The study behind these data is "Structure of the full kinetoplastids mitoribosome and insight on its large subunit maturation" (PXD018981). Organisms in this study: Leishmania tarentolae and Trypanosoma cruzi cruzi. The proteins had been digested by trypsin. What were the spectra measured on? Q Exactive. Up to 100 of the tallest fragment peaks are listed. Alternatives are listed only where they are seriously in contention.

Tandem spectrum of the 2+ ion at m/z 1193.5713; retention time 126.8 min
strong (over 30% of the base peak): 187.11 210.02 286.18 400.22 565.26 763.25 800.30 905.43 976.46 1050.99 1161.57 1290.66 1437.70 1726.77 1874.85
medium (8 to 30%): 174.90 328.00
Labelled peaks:
mz,ion
565.26,y4
905.43,y7 +PKD
976.46,y8 +A
1161.57,y10 +GK
1437.70,y12 +FE
1726.77,y14 +C(cam)E
1050.99,y17²⁺ +NIF
187.11,b2 +SV
286.18,b3 +V
400.22,b4 +N
Candidates:
1. SVVNIFC(cam)EFEGKAPKDQMMR, probability 90%
Molecular formula: C103H164N28O31S3; Backbone bonds with an ion: 9 of 19; Precursor neutral mass: 2385.128 Da